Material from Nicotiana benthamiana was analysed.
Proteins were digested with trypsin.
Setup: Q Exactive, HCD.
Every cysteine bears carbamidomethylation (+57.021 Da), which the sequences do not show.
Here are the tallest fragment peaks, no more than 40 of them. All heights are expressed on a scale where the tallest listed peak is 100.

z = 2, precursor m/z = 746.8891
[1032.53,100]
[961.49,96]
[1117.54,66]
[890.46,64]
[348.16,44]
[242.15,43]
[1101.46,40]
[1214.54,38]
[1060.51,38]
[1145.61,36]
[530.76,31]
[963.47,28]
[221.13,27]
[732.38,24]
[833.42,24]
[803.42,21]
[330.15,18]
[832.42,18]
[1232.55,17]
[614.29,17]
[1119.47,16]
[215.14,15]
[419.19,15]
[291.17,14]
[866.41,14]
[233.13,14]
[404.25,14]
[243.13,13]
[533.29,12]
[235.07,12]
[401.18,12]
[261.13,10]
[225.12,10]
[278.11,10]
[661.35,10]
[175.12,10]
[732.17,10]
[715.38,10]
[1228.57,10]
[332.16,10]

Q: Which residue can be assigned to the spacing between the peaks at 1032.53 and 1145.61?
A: The gap comes to 113.08. The residue that fits is leucine or isoleucine (L/I), residue mass 113.08.

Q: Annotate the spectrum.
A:
mz,ion
215.14,int(EL-CO)
225.12,int(EL-H2O)
233.13,int(M(ox)I-CO)
235.07,int(SM(ox))
243.13,int(EL)
261.13,int(M(ox)I)
291.17,y(3)
330.15,b(3)-H2O
332.16,int(M(ox)IA)
348.16,b(3)
404.25,y(4)
419.19,int(SM(ox)IA)
533.29,y(5)
661.35,y(6)
732.38,y(7)
803.42,y(8)
832.42,b(9)
890.46,y(9)
961.49,y(10)
1032.53,y(11)
1145.61,y(12)

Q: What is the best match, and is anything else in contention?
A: LSM(ox)IAASAAQELGSK
P(correct): 0.99

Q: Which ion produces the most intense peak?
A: m/z 1032.53 represents y(11), namely the last 11 residues (AASAAQELGSK), charge 1+.

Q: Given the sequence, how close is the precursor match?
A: Expected m/z 746.8874; deviation +2.2 ppm.